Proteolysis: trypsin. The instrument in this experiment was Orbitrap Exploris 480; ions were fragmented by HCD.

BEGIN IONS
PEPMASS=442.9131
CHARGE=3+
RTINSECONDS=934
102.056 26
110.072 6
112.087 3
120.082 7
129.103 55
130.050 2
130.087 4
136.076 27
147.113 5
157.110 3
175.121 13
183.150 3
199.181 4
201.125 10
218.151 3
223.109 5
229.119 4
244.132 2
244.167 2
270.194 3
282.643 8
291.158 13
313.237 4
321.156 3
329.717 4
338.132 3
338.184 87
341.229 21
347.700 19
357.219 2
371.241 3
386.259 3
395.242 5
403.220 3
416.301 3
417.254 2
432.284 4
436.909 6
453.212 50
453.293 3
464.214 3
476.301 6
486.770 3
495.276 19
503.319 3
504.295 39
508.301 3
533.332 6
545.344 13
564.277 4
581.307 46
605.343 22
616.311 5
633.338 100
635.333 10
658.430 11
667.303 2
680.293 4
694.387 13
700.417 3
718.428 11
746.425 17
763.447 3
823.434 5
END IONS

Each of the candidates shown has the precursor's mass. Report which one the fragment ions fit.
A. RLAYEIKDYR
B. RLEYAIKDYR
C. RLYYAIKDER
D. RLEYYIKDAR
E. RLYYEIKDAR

Answer: A, RLAYEIKDYR. Match counts for b and y ions: 14 for A, 11 for B, 2 for C, 2 for D and 2 for E.

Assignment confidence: very high
Identified fragments:
102.056  imm(E)
112.087  imm(R-NH3)
136.076  imm(Y)
157.110  y1-H2O
175.121  y1
244.132  int. KD
270.194  b2
282.643  y4-NH3²⁺
291.158  y4²⁺
313.237  a3
321.156  y2-NH3
338.184  y2
341.229  b3
347.700  y5²⁺
403.220  y6-H2O²⁺
436.909  precursor-H2O³⁺
453.212  y3
476.301  a4
495.276  b8²⁺
504.295  b4
564.277  y4-NH3
581.307  y4
605.343  a5
616.311  b5-NH3
633.338  b5
694.387  y5
718.428  a6
746.425  b6
823.434  y6
Probable co-eluting peptide: KGDYESITTIAK [z=3] - y1 147.113, y2 218.151, y4 432.284, b4 464.214, y5 533.332, b6 680.293